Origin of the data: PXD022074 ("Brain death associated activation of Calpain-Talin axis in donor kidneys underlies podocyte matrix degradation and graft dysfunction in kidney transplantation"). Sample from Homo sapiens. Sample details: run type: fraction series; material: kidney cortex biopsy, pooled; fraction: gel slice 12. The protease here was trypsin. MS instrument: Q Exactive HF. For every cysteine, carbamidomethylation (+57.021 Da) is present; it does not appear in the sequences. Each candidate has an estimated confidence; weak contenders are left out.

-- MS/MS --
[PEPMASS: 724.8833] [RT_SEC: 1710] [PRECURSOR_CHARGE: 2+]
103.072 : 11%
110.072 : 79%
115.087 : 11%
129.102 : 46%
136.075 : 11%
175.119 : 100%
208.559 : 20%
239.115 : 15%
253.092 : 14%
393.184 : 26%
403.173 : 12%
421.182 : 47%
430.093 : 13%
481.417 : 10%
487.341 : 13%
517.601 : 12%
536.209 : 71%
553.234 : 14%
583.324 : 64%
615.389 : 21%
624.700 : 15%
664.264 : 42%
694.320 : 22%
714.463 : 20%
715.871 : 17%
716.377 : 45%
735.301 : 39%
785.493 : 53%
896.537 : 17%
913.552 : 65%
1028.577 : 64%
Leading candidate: (pyro)-QATHDQAVQALKR (secure)
Modified residues: cyclisation to pyroglutamate on the N-terminus
Formula: C61H101N21O20
Calculated mass: 1447.7532 Da
Mass error: -0.8 ppm
Cleavages seen: 8 of 12
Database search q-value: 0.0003
Taxon: Homo sapiens
What each peak is:
110.072	immonium H
175.119	y1
239.115	int. TH
253.092	int. HD
393.184	a4
403.173	b4-H2O
421.182	b4
487.341	y4
536.209	b5
583.324	y10(2+)
615.389	y5
664.264	b6
714.463	y6
715.871	prec-H2O(2+)
716.377	prec-NH3(2+)
735.301	b7
785.493	y7
896.537	y8-NH3
913.552	y8
1028.577	y9